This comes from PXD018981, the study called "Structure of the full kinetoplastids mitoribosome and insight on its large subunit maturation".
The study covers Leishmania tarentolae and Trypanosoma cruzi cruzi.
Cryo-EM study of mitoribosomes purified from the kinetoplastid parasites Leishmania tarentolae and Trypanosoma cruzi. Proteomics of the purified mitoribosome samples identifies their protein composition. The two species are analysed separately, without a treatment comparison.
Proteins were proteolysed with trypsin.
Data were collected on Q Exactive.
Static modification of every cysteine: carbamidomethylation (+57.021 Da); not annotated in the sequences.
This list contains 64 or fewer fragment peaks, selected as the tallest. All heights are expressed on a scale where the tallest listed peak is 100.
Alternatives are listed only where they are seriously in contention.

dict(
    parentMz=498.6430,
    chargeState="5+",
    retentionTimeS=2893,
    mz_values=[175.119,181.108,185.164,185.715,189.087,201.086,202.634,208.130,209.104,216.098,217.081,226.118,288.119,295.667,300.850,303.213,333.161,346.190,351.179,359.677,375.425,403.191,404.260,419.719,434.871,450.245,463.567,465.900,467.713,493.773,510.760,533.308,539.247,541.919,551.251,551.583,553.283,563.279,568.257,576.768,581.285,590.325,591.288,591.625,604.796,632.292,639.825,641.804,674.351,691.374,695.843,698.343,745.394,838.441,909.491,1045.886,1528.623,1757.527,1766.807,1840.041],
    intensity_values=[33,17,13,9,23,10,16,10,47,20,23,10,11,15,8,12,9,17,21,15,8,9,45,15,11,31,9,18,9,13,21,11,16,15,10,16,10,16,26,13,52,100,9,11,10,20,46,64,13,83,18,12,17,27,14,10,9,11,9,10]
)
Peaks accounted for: 175.119 y1+ +R, 303.213 y2+ +K, 404.260 y3+ +T, 202.634 y3++, 533.308 y4+ +E, 590.325 y5+ +G, 295.667 y5++, 691.374 y6+ +T, 346.190 y6++, 838.441 y7+ +F, 419.719 y7++, 909.491 y8+ +A, 563.279 y10++ +SE, 591.288 y17+++, 209.104 b2+ +HA, 351.179 b4+ +AA, 450.245 b5+ +V, 581.285 b6+ +M, 359.677 b7++ +H, 403.191 b8++ +S, 467.713 b9++ +E, 568.257 b12++ +SGG, 632.292 b13++ +K, 551.251 b17+++, 674.351 y6-NH3+, 510.760 y9-H2O++, 604.796 y11-H2O++, 333.161 b4-H2O+, 181.108 a2+, 189.087 int TS, 201.086 int EA, 217.081 int SE, 288.119 int SEA, 551.583 b17+++ 13C, 591.625 y17+++ 13C
Sequence: HAAAVMHSESGGKTSEAFTGETKR (0.99)
Modifications: none; Elemental formula: C103H165N33O37S; Monoisotopic mass: 2488.1765 Da; Mass error: +0.9 ppm; Bonds covered: 18 of 23; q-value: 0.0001; Precursor neutral mass: 2488.179 Da